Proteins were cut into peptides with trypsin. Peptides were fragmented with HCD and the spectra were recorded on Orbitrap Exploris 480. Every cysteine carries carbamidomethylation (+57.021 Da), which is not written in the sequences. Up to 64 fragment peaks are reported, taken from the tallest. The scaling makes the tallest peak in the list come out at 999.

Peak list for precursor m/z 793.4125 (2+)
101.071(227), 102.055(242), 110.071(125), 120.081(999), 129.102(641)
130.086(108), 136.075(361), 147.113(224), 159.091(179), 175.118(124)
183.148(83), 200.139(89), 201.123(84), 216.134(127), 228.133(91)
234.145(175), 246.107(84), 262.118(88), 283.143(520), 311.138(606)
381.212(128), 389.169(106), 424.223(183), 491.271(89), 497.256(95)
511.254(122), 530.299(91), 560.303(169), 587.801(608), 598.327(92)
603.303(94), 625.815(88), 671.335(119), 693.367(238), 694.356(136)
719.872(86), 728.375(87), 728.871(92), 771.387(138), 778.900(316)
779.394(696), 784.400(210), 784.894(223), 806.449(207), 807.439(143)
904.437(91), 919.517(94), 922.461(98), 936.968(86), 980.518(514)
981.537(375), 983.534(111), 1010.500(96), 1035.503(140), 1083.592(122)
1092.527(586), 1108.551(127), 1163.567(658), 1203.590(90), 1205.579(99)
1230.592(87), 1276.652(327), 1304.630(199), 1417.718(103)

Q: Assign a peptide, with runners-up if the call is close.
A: FGGESKPQFNIFSK
ID confidence: highly likely

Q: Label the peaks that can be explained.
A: 120.081 imm. F, 129.102 y1-H2O, 1092.527 b10, 980.518 y8, 102.055 imm. E, 101.071 imm. Q, 147.113 y1, 784.894 prec-NH3++, 784.400 prec-H2O++, 234.145 y2, 381.212 y3, 216.134 y2-H2O, 130.086 y1-NH3, 1205.579 b11, 603.303 b11++, 598.327 y10++, 262.118 b3, 719.872 y13++

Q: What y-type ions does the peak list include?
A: y1, y2, y3, y8, y10 and y13.

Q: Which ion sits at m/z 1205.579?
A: m/z 1205.579 is due to b11, that is, the first 11 residues (FGGESKPQFNI), charge 1+.

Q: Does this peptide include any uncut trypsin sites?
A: Zero.